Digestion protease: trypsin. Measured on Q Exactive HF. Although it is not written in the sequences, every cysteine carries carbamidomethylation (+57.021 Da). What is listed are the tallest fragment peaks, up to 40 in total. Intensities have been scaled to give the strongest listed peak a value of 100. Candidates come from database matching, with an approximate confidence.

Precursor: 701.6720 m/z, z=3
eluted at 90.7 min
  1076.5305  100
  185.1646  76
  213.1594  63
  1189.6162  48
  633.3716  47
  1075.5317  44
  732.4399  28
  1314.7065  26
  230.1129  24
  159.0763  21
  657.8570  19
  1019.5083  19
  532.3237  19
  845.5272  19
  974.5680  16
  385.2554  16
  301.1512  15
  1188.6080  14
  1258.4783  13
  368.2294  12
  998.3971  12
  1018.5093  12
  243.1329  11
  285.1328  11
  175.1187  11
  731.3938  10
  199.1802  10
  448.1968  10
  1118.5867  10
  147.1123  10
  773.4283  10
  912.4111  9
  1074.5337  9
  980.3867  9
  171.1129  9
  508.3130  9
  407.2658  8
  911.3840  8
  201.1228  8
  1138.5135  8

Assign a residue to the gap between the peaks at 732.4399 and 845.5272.
The observed gap, 113.0873, agrees with the residue mass of leucine or isoleucine (L/I), 113.0841.

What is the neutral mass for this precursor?
From (m/z − 1.00728) × 3 we get 2101.994 Da.

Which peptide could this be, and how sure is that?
{"FHYYEGNSMELVTFPIR": "firm"}

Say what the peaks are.
633.37  y5
732.44  y6
532.32  y4
845.53  y7
974.57  y8
385.26  y3
1258.48  b10
368.23  y3-17
998.40  b8
285.13  b2
175.12  y1
448.20  b3
980.39  b8-18
Probably co-isolated: TGAAIEVFPVEDLNMIQKK/3 at m/z 701.71, with y1 147.11, b2 159.08, b3 230.11, b4 301.15, y9 1118.59, y11 1314.71